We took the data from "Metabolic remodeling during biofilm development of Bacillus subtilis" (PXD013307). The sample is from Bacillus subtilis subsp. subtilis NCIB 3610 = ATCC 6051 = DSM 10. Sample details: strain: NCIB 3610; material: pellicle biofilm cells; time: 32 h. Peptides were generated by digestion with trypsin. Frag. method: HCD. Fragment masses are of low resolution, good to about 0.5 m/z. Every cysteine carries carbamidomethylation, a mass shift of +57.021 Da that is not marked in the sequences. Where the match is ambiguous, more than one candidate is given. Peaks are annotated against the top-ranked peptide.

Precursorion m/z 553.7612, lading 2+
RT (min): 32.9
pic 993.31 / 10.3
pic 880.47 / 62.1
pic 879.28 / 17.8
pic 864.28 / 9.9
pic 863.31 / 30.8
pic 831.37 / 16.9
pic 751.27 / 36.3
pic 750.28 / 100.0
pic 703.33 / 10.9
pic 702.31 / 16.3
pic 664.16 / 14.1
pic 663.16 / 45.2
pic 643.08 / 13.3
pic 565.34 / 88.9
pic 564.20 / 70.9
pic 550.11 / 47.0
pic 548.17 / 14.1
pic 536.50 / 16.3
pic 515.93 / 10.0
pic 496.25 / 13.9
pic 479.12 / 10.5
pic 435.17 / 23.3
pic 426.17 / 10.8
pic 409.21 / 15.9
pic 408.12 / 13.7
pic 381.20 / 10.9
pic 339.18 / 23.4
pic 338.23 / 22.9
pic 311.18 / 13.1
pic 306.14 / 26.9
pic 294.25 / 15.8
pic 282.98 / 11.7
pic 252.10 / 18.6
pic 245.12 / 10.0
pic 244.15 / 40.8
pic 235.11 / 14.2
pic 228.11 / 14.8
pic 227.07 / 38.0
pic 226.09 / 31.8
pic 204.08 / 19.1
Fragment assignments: b2-H2O 226.09; b2-NH3 227.07; b2 244.15; y2 306.14; b3-H2O 339.18; b4-H2O 426.17; y3 435.17; y4 550.11; y5 663.16; y5 M+1 664.16; y6 750.28; y6 M+1 751.27; y7 863.31; y7 M+1 864.28
Leading candidate: ENLSLDEMR, 99%
Calculated monoisotopic mass: 1105.5074 Da
Protein match: Uncharacterized protein YhbD (yhbD, P97032)
Stretches of unproven order: E1-N2, M8-R9